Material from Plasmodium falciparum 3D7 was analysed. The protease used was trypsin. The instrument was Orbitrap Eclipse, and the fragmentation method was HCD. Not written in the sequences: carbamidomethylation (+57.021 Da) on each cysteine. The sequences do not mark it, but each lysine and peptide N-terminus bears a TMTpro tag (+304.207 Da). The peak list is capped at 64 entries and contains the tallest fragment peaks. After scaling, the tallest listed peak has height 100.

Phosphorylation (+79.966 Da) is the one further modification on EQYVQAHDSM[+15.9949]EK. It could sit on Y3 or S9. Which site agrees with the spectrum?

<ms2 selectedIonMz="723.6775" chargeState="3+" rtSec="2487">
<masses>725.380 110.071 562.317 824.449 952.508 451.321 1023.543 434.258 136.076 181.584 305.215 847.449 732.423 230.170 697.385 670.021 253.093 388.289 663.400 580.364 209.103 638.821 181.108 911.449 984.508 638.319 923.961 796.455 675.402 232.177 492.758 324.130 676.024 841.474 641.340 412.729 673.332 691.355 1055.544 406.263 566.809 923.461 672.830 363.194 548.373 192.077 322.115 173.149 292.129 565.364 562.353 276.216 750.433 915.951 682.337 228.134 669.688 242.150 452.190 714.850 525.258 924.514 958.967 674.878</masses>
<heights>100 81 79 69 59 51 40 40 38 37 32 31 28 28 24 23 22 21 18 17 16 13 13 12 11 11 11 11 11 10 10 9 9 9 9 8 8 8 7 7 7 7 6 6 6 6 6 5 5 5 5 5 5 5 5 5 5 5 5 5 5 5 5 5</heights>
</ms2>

The ion evidence from b3 at 725.380, b4 at 824.449 and b5 at 952.508 matches a modified S9 and not a modification on Y3. Site = S9; peptide = EQYVQAHDS[+79.9663]M[+15.9949]EK.

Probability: 99%
Fragment annotation: 725.38 is b3, 110.07 is H immonium, 562.32 is b2, 824.45 is b4, 952.51 is b5, 451.32 is y1, 1023.54 is b6, 434.26 is b1, 136.08 is Y immonium, 305.22 is tag ion, 697.39 is a3, 253.09 is internal HD, 663.40 is y3-CH4SO, 580.36 is y2, 209.10 is internal AH, 638.82 is b8++ 13C, 181.11 is internal AH-CO, 911.45 is y5-H3PO4, 638.32 is b8++, 796.46 is a4, 324.13 is internal AHD, 673.33 is b9-H3PO4++ 13C, 406.26 is a1, 672.83 is b9-H3PO4++, 292.13 is internal QY, 562.35 is y2-H2O, 228.13 is internal VQ, 452.19 is internal QAHD, 924.51 is a5